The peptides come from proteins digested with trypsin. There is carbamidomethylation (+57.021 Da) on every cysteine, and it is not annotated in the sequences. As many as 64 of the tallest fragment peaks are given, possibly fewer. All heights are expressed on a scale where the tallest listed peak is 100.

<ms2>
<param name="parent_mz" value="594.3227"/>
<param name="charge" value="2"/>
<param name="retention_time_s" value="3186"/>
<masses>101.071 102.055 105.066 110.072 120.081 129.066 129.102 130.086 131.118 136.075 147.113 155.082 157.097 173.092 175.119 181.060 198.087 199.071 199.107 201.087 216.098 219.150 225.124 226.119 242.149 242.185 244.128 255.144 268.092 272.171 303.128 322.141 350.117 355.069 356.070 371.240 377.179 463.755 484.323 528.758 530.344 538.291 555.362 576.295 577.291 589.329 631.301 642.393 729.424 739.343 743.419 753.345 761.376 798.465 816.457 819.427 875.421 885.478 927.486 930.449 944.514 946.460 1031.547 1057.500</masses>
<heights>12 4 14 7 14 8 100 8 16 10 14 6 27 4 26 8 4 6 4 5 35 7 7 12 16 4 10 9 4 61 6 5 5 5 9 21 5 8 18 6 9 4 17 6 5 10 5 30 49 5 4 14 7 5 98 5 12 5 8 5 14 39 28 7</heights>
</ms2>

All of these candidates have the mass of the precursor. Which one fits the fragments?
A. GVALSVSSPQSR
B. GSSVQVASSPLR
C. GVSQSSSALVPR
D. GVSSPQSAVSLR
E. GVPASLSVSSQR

Which one? C, GVSQSSSALVPR. Number of matched b and y ions: 3 for A, 2 for B, 12 for C, 5 for D and 4 for E.

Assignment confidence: 99%
Identified fragments: 101.071 (imm Q), 129.102 (a2), 157.097 (b2), 175.119 (y1), 198.087 (int. SQ-18), 216.098 (int. SQ), 226.119 (b3-18), 244.128 (b3), 255.144 (y2-17), 272.171 (y2), 303.128 (int. SQS), 371.240 (y3), 463.755 (y9-18^2), 484.323 (y4), 555.362 (y5), 642.393 (y6), 729.424 (y7), 816.457 (y8), 927.486 (y9-17), 944.514 (y9), 1031.547 (y10)